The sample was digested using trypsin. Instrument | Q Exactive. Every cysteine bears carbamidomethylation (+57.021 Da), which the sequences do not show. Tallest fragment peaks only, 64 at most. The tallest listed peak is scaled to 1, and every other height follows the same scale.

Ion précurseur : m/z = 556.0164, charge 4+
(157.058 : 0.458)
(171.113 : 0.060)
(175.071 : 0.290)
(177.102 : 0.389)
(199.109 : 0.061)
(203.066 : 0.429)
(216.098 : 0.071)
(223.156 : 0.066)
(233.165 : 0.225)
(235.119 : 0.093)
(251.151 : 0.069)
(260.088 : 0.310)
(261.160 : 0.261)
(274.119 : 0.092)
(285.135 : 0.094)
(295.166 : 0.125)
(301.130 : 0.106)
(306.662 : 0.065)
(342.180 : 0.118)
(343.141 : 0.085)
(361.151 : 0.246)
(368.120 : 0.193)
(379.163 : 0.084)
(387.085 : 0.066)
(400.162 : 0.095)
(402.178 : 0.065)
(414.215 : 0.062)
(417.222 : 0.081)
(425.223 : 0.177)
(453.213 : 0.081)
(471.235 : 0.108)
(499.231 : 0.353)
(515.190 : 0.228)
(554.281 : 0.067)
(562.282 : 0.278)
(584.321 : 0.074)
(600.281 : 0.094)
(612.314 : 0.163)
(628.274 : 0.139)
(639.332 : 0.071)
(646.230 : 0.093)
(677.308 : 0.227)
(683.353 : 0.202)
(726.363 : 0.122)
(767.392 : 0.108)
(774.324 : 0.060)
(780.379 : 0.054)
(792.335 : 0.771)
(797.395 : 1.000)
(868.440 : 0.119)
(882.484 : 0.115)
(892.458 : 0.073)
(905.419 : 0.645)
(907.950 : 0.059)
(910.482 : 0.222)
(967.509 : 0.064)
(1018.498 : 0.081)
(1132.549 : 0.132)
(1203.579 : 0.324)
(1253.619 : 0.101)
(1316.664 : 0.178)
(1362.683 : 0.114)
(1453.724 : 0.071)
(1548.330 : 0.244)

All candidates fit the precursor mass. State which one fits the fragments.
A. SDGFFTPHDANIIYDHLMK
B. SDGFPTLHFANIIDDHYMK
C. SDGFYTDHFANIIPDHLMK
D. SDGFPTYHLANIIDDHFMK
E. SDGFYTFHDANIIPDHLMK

D, i.e. SDGFPTYHLANIIDDHFMK.

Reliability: very strong
Fragment assignments:
* 175.071 = a2
* 203.066 = b2
* 260.088 = b3
* 368.120 = internal DDH
* 400.162 = internal DHF
* 402.178 = internal TYH
* 414.215 = internal YHL
* 425.223 = y3
* 453.213 = y7 2+
* 499.231 = internal PTYH
* 515.190 = internal DDHF
* 562.282 = y4
* 612.314 = internal PTYHL
* 677.308 = y5
* 683.353 = internal PTYHLA
* 774.324 = y6-H2O
* 792.335 = y6
* 905.419 = y7
* 907.950 = y15 2+
* 1018.498 = y8
* 1132.549 = y9
* 1203.579 = y10
* 1316.664 = y11
* 1453.724 = y12